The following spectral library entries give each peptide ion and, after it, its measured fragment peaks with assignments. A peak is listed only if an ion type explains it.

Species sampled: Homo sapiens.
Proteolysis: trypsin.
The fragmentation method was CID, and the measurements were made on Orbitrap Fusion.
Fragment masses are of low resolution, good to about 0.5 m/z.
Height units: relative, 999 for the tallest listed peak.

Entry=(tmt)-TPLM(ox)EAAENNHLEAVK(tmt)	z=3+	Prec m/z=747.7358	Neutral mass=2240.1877
        m/z  intensidad  asignación
     331.34         165          b1
     376.37         352          y1
     475.40         203          y2
     546.42         438          y3
     675.58         999          y4
     788.51         563          y5
     839.32         335   b13-H2O++
P(correct): 0.98

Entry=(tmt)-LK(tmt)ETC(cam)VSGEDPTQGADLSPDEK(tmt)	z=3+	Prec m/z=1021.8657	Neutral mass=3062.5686
        m/z  intensidad  asignación
     376.30          97          y1
     505.40         409          y2
     506.40         141      y2 M+1
     717.36         999          y4
     732.00         240        b9++
     743.81          99       y12++
     804.35         653          y5
     805.40         398      y5 M+1
     888.46         159       b12++
     917.33         416          y6
     918.37         294      y6 M+1
     952.49         454       b13++
     981.08         366       b14++
    1074.01         754       b16++
    1130.79         385       b17++
    1160.29         560          y9
    1161.30         508      y9 M+1
    1165.06         238   b18-H2O++
    1174.17         549       b18++
    1280.40         122       b20++
    1462.74         135          b9
    1486.73         508         y12
    1577.85         377         b10
P(correct): 0.99

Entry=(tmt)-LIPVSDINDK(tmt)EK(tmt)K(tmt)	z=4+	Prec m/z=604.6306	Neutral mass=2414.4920
        m/z  intensidad  asignación
     315.33          26          a1
     343.26         100          b1
     376.28         211          y1
     456.39         159          b2
     521.43         999       y7+++
     652.43          25          b4
     654.21         433      y11+++
     691.82         131      y12+++
     725.02          71        y6++
     781.69          35        y7++
     854.31         194          b6
     855.34          60      b6 M+1
P(correct): 0.99